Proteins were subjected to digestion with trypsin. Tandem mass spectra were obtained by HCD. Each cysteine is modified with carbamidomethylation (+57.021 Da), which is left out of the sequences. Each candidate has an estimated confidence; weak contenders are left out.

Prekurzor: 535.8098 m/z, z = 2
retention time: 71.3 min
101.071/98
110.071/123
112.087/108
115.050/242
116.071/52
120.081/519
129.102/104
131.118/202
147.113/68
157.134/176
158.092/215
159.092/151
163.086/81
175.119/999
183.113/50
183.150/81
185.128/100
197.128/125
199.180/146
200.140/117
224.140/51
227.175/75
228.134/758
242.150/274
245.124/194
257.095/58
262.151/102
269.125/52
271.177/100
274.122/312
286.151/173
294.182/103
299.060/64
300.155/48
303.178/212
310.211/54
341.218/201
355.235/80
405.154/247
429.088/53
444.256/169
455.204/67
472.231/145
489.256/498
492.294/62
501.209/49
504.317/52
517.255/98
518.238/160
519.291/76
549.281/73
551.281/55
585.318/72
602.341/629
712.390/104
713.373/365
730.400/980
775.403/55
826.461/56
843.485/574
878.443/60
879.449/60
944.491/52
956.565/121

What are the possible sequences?
[+43.0058]-ALLQLWQR (prob. 0.99)

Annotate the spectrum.
immonium Q: 101.071
immonium R-NH3: 112.087
b1: 115.050
y1-NH3: 158.092
immonium W: 159.092
y1: 175.119
internal-LL-CO: 199.180
a2: 200.140
internal-LL: 227.175
b2: 228.134
internal-LQ: 242.150
y2-NH3: 286.151
y2: 303.178
b3: 341.218
internal-LLQ: 355.235
y3-NH3: 472.231
y3: 489.256
y4-NH3: 585.318
y4: 602.341
y5-NH3: 713.373
y5: 730.400
y6-NH3: 826.461
y6: 843.485
y7: 956.565

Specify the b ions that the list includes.
b1, b2 and b3.

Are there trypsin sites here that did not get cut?
Zero.